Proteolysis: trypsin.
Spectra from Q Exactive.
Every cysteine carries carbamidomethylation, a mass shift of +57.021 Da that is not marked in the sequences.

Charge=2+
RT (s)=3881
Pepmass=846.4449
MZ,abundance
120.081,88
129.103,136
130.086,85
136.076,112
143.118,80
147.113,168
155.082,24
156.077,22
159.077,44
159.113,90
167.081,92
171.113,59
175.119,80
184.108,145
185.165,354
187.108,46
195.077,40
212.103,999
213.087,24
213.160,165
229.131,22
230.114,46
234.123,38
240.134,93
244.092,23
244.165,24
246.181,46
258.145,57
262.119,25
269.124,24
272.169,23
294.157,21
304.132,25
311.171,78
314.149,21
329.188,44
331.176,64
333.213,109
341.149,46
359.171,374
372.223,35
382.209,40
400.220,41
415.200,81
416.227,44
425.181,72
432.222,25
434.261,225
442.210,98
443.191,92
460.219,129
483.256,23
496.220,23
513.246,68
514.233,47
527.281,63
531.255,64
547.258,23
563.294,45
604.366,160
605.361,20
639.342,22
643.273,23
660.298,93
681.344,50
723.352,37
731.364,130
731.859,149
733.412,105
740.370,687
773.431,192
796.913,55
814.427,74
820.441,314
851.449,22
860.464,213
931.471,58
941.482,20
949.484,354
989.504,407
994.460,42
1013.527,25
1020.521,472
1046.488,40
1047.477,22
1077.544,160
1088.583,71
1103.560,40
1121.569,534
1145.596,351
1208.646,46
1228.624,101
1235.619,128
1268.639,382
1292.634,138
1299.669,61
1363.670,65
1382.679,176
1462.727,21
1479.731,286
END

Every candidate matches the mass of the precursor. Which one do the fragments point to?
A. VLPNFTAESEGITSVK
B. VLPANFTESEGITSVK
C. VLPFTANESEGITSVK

Candidate A.

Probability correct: 0.99
Interpreted peaks: 147.113 = y1, 246.181 = y2, 333.213 = y3, 434.261 = y4, 604.366 = y6, 733.412 = y7, 820.441 = y8, 949.484 = y9, 1020.521 = y10, 1121.569 = y11, 1268.639 = y12, 1382.679 = y13, 1479.731 = y14, 740.370 = y14 2+, 796.913 = y15 2+, 213.160 = b2, 129.103 = y1-H2O, 130.086 = y1-NH3, 931.471 = y9-H2O, 1103.560 = y11-H2O, 731.364 = y14-H2O 2+, 731.859 = y14-NH3 2+, 941.482 = b9-H2O, 185.165 = a2, 143.118 = internal-GI-CO, 171.113 = internal-GI, 184.108 = internal-PN-CO, 212.103 = internal-PN, 234.123 = internal-NF-CO, 262.119 = internal-NF, 359.171 = internal-PNF, 460.219 = internal-PNFT, 531.255 = internal-PNFTA, 660.298 = internal-PNFTAE, 120.081 = imm. F
Another precursor seems to contribute: SVDGVGTPEGIYEEIK (2+, m/z 846.91): 187.108 = b2, 681.344 = y5, 851.449 = y7, 1077.544 = y9, 1235.619 = y11